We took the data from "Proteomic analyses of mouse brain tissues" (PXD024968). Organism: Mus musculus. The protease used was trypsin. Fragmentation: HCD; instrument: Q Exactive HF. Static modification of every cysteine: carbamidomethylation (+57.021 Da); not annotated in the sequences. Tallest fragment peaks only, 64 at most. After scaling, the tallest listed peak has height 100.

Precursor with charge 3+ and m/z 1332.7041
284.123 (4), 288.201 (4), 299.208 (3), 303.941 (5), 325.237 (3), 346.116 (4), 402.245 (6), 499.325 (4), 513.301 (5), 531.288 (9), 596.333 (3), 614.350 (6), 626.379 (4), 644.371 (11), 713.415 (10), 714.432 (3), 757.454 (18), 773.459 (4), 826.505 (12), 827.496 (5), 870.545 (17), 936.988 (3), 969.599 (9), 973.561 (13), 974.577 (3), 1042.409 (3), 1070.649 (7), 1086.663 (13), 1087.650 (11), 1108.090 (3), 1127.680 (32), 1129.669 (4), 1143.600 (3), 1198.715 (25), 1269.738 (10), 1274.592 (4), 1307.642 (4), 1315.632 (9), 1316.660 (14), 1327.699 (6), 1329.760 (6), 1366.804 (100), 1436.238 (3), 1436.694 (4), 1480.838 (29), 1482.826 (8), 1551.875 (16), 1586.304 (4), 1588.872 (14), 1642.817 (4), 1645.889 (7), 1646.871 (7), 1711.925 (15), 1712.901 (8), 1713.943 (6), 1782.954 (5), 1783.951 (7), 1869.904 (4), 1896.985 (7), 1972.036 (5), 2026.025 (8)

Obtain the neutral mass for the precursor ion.
By the relation M = (m/z − 1.00728) × 3, M is 3995.090 Da.

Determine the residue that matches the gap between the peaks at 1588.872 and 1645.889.
Delta = 57.017; match: glycine (G) (residue mass 57.021).

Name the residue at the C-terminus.
The residue is arginine (R).

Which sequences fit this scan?
SLLGKDVLFLKDCVGPEVENACANPAAGTVILLENLR
ID confidence: almost certain, 99%

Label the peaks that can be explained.
1366.804 y13, 1127.680 y10, 1480.838 y14, 1198.715 y11, 757.454 y6, 870.545 y7, 1551.875 y15, 1711.925 y16, 1588.872 b14, 1086.663 b10, 973.561 b9, 826.505 b8, 644.371 y5, 713.415 b7, 1269.738 y12, 531.288 y4, 1315.632 b24++, 969.599 y8, 2026.025 y19, 1896.985 y18, 1070.649 y9, 1645.889 b15, 1783.951 y17 13C, 1329.760 b12, 402.245 y3, 614.350 b6, 1782.954 y17, 626.379 y12-H2O++, 346.116 int NAC, 288.201 y2, 499.325 b5, 284.123 int GPE, 596.333 b6-H2O, 299.208 int LGK